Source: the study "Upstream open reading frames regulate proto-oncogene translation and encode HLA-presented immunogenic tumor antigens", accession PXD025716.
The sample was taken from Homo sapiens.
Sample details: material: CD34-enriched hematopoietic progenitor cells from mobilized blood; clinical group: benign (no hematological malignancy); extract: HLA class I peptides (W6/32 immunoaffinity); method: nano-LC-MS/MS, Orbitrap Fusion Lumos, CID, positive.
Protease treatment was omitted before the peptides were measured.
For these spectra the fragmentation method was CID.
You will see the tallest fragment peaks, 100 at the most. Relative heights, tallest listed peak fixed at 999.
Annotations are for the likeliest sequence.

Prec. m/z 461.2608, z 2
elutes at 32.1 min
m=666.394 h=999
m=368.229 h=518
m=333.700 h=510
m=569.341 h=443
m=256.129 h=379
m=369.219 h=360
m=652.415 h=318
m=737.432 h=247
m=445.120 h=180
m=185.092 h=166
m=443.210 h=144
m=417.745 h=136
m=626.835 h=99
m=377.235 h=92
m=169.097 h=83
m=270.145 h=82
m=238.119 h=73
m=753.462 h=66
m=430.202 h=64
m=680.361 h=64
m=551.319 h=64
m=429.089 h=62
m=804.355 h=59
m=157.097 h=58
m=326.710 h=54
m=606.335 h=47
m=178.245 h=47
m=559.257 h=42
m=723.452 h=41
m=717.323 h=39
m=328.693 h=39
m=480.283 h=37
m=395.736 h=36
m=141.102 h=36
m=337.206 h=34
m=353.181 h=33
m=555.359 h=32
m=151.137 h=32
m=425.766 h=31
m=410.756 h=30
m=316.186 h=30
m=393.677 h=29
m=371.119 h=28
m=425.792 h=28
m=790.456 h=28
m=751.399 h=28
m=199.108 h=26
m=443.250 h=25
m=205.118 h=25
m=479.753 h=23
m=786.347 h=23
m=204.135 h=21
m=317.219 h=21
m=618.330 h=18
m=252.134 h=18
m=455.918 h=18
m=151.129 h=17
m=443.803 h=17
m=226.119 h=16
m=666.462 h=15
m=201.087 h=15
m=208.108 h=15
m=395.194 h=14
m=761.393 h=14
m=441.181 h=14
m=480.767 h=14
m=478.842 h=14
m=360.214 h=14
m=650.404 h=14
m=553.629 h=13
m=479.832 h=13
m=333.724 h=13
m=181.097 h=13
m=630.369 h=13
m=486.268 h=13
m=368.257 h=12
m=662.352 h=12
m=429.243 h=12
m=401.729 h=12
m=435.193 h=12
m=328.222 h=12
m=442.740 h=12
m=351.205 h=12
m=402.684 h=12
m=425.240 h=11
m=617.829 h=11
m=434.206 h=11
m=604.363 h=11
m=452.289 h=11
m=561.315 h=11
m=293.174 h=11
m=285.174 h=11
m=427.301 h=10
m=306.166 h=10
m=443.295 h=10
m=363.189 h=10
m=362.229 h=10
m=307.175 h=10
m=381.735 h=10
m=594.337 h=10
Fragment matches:
| m/z | ion |
|---|---|
| 666.39 | y6 |
| 333.70 | y6^2 |
| 569.34 | y5 |
| 256.13 | b3 |
| 369.22 | y7^2 |
| 737.43 | y7 |
| 185.09 | b2 |
| 417.75 | y8^2 |
| 169.10 | internal PA |
| 238.12 | b3-H2O |
| 157.10 | a2 |
| 606.34 | b6 |
| 141.10 | internal PA-CO |
| 353.18 | b4 |
| 316.19 | y3 |
| 360.21 | y7-H2O^2 |
| 285.17 | y5^2 |
Proposed peptide: SPAPPRPSL, confident
Mods: none
Precursor mass error: -1.0 ppm
Backbone bonds with an ion: 5 of 8
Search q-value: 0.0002
From protein: Interleukin-11 receptor subunit alpha (IL11RA, Q14626)
Protein's organism: Homo sapiens